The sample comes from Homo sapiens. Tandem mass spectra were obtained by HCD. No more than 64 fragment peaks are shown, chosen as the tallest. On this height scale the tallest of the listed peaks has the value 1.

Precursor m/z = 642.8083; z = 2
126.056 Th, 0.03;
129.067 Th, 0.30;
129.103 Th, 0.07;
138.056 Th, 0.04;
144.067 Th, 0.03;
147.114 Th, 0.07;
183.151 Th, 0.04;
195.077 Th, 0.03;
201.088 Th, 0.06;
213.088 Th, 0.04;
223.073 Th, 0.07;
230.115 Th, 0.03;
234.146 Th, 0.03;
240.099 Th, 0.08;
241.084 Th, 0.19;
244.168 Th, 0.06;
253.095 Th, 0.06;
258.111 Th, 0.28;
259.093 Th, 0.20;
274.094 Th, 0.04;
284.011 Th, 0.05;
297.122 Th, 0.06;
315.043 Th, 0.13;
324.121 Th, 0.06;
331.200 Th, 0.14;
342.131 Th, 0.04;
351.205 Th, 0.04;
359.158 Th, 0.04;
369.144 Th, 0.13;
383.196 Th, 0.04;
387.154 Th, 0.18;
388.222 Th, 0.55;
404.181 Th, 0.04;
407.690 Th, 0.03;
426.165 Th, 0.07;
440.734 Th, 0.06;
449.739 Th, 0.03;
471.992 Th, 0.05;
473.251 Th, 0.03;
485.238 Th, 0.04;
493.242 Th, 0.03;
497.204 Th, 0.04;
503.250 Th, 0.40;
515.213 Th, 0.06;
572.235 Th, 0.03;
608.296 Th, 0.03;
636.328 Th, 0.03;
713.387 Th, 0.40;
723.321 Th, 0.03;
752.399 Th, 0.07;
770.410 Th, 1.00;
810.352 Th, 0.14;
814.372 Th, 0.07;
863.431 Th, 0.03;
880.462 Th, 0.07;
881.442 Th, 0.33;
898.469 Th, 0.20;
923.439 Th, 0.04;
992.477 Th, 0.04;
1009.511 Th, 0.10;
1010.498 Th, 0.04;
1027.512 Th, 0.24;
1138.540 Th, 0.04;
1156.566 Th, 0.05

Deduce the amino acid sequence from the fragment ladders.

The 2+ precursor ion, m/z 642.8083, has neutral mass 1283.602 Da.

y series, read from the C-terminus, starting from water plus a proton (19.018):
y1 147.114: +128.096 = K
y2 234.146: +87.032 = S
y3 331.200: +97.054 = P
y4 388.222: +57.022 = G
y5 503.250: +115.028 = D
y7 713.387: +210.137 = a gap that fits L/I + P (order open)
y8 770.410: +57.023 = G
y9 898.469: +128.059 = Q
y10 1027.512: +129.043 = E
y11 1156.566: +129.054 = E
The whole peptide (MH+) lies 128.04 above the last y ion, matching a gap that fits Q, or A + G (order open)

Beginning at a proton (1.007), read the b ions from the N-terminus:
b ion 129.067: +128.060 = a gap that fits Q, or A + G (order open)
b ion 258.111: +129.044 = E
b ion 387.154: +129.043 = E
b ion 515.213: +128.059 = Q
b ion 572.235: +57.022 = G

From these steps alone: (128.060 Da)EEQG(210.137 Da)DGPSK.

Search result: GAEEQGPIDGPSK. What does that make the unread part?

The gap of 128.060 is GA, calculated 128.059.
The gap of 210.137 is PI, calculated 210.137.
Calculated mass 1283.599 Da; observed 1283.602 Da.

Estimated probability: 99%
What each peak is: y(8) = 770.41, y(4) = 388.22, y(5) = 503.25, y(7) = 713.39, y(9)-NH3 = 881.44, b(2) = 129.07, b(3) = 258.11, y(10) = 1027.51, internal EE = 259.09, y(9) = 898.47, internal EE-H2O = 241.08, b(4) = 387.15, y(3) = 331.20, b(4)-H2O = 369.14, y(10)-H2O = 1009.51, b(3)-H2O = 240.10, y(8)-H2O = 752.40, y(1)-H2O = 129.10, y(1) = 147.11, y(9)-H2O = 880.46, internal AE = 201.09, y(9)-H2O++ = 440.73, b(5) = 515.21, y(11) = 1156.57, y(5)-H2O = 485.24, a(4) = 359.16, y(11)-H2O = 1138.54, internal GPID = 383.20, b(5)-H2O = 497.20, b(6) = 572.24, y(2) = 234.15, y(9)++ = 449.74, a(3) = 230.12